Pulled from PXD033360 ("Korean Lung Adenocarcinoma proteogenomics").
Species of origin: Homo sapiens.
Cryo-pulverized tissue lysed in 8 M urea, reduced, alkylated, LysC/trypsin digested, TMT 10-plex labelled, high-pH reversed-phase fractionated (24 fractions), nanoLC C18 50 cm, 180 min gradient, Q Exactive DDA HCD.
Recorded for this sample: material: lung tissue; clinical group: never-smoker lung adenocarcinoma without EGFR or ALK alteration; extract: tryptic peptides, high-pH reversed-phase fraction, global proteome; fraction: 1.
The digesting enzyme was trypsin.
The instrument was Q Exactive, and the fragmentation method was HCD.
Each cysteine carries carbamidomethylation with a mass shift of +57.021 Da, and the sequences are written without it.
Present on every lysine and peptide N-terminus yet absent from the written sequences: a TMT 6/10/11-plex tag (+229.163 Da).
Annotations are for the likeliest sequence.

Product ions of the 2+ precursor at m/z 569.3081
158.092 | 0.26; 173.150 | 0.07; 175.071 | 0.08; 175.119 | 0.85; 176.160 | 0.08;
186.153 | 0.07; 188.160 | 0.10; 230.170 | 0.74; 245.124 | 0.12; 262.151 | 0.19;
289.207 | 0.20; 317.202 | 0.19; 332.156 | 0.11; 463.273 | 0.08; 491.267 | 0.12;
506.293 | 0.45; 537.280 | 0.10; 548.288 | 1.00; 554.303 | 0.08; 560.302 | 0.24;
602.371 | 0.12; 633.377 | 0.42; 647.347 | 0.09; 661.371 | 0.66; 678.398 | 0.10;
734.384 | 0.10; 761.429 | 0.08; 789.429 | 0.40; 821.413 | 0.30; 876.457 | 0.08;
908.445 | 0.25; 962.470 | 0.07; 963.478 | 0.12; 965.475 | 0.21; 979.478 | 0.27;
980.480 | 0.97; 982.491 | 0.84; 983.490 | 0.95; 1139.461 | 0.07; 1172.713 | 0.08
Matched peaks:
m/z 548.288: b4
m/z 175.119: y1
m/z 230.170: tag ion
m/z 661.371: b5
m/z 633.377: a5
m/z 789.429: b6
m/z 821.413: y8
m/z 158.092: y1-NH3
m/z 560.302: p-H2O++
m/z 289.207: a1
m/z 262.151: y2
m/z 317.202: b1
m/z 245.124: y2-NH3
m/z 491.267: b3
m/z 332.156: y3-NH3
m/z 734.384: y7
m/z 647.347: y6
m/z 463.273: a3
m/z 175.071: int. SS
m/z 876.457: b7
ID: SSSGLQSSR 99%
Modifications: only the fixed ones; Elemental formula: C42[13C]4H81N14[15N]O18; Monoisotopic mass: 1136.5989 Da; Explained intensity: 55%; Cleavages seen: 8 of 8; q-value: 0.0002; Protein: CREB-regulated transcription coactivator 3 (CRTC3, Q6UUV7); Position in protein: 320-328; Protein's organism: Homo sapiens; Precursor neutral mass: 1136.602 Da